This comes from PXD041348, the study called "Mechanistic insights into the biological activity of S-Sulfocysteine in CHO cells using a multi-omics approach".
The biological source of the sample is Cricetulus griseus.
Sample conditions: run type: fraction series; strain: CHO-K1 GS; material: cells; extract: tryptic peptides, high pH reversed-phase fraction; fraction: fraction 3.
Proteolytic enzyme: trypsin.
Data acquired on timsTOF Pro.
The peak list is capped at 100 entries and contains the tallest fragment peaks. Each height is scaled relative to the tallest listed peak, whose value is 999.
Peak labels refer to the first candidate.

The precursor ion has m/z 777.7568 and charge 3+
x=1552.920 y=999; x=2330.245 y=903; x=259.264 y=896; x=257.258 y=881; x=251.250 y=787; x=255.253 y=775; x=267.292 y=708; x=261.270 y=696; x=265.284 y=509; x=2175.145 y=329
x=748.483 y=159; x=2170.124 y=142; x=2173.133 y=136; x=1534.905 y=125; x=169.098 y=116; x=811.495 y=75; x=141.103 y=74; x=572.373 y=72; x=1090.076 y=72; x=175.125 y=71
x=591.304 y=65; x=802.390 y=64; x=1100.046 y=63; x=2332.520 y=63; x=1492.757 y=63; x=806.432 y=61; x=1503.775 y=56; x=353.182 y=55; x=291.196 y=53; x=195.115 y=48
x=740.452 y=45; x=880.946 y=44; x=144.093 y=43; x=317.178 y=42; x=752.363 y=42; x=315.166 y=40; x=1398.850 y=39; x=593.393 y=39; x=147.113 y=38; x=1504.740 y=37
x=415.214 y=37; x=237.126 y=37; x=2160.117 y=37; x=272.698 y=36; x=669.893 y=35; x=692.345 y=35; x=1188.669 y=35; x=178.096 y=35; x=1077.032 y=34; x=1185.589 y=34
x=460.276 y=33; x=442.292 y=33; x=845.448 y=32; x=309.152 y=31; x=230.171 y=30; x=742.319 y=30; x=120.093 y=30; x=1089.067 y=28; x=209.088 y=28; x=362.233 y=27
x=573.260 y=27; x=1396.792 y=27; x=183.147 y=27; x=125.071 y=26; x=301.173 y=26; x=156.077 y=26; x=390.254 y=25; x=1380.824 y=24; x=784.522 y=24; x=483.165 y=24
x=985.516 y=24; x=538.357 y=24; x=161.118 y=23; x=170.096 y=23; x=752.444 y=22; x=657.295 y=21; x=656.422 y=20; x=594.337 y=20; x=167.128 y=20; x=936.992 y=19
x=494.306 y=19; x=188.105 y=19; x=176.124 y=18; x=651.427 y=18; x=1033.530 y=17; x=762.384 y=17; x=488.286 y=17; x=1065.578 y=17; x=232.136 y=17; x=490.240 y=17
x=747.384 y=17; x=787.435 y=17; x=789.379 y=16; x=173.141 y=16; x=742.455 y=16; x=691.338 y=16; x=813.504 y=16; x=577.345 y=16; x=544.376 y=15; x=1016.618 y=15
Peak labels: 490.240 y3, 802.390 y6, 936.992 y17++, 985.516 y18++, 362.233 b1, 572.373 b3, 740.452 b5, 811.495 b6, 657.295 y5-NH3, 752.363 y13-NH3++, 651.427 b4-H2O, 544.376 a3
Candidate: (+304.21)-GPLPAAPPAAPERQPSWER - high
Formula: C99[13C]7H164N28[15N]2O29 | Explained intensity: 4% | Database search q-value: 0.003 | Protein's organism: Cricetulus griseus | Measured neutral mass: 2330.249 Da | Order taken from the database: P4-A5, P7-R13, Q14-S16, W17-R19